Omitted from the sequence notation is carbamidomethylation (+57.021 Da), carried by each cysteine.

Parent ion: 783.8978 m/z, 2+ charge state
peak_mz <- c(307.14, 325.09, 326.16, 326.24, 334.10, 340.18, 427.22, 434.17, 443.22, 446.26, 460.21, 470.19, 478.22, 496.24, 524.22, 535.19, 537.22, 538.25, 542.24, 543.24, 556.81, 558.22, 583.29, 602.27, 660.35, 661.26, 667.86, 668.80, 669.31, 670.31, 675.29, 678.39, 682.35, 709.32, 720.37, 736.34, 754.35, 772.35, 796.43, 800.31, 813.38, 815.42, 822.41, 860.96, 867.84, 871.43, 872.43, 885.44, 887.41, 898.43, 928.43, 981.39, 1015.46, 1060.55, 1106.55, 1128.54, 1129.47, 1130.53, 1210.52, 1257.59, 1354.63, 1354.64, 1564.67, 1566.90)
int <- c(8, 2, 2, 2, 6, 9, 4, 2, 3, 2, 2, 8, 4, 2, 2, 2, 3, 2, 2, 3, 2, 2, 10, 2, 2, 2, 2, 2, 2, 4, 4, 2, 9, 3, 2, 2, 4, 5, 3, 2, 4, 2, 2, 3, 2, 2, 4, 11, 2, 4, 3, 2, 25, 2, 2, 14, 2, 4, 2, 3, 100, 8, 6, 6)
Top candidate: LVPELSDMVIYCK (near certain)
Modified residues: only the fixed ones
Elemental formula: C70H115N15O21S2
Calculated mass: 1565.7833 Da
Precursor mass error: -1.5 ppm
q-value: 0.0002
From protein: 1-phosphatidylinositol 4,5-bisphosphate phosphodiesterase delta-1 (Plcd1, Q8R3B1)
Location: 488-500
Observed mass: 1565.781 Da
Stretches of unproven order: L1-V2, D7-M8, I10-Y11, C12-K13
What each peak is: 1354.63 is y11; 1015.46 is y8; 1128.54 is y9; 885.44 is b8; 583.29 is y4; 682.35 is y5; 307.14 is y2; 427.22 is PELS internal; 1257.59 is y10; 928.43 is y7; 669.31 is y11-NH3++

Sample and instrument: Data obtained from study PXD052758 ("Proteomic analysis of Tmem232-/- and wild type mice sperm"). Sample: Mus musculus. Conditions of this sample: material: sperm from caudal epididymis; time: 8 weeks old; multiplexed genotypes: Tmem232 knockout and wild type. Protease: trypsin. The instrument was timsTOF Pro. The peak lists were processed by MaxQuant, which moves fragments of known charge to their 1+ m/z.